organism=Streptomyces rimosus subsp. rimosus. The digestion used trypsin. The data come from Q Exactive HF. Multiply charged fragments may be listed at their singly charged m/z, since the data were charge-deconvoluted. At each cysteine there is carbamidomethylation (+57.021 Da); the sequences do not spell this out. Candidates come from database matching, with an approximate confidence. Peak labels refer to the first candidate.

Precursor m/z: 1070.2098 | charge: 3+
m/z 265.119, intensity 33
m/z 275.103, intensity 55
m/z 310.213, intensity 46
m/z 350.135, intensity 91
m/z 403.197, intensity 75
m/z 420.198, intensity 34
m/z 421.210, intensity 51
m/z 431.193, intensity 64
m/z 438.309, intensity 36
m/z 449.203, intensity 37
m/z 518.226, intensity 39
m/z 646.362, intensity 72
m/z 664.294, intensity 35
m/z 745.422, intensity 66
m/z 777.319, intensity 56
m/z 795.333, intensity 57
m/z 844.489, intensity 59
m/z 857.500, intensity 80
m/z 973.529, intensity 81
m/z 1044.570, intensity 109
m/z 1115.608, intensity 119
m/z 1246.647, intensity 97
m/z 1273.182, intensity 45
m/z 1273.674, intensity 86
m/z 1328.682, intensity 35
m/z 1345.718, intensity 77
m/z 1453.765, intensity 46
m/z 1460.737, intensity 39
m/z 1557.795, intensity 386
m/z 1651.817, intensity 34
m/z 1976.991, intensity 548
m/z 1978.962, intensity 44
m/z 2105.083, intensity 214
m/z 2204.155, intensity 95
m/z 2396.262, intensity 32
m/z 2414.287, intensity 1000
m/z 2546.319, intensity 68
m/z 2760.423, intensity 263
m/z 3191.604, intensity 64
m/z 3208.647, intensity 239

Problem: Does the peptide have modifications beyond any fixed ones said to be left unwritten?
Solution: No reportable modification.

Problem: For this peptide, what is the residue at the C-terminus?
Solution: R = arginine.

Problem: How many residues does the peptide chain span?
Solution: Residue count: 31.

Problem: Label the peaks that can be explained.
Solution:
y7	745.422
y8	844.489
y9	973.529
y10	1044.570
y11	1115.608
y12	1246.647
y13	1345.718
y14	1460.737
y15	1557.795
y20	1976.991
y21	2105.083
y22	2204.155
y24	2414.287
y27	2760.423
b3	350.135
b4	449.203
b6	664.294
b7	795.333
b16	1651.817
y13-NH3	1328.682
y24-H2O	2396.262
b2-H2O	275.103
b4-H2O	431.193
b5-H2O	518.226
b7-H2O	777.319
a2	265.119
a4	421.210
internal PIV	310.213
internal PGAGH	420.198
internal PIVK	438.309

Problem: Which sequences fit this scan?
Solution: EYGVSQMPIVKPGAGHPDVMAAEVVGSVVER (prob. 0.99)

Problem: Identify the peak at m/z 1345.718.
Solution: mz=1345.718; ion=y13; description=the last 13 residues (VMAAEVVGSVVER), charge 1+

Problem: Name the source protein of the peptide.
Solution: Cystathionine beta-synthase (cbs, A0ABY3Z5W8), residues 421 to 451.

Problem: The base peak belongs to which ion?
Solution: m/z 2414.287, ion y24, the last 24 residues (PIVKPGAGHPDVMAAEVVGSVVER), charge 1+.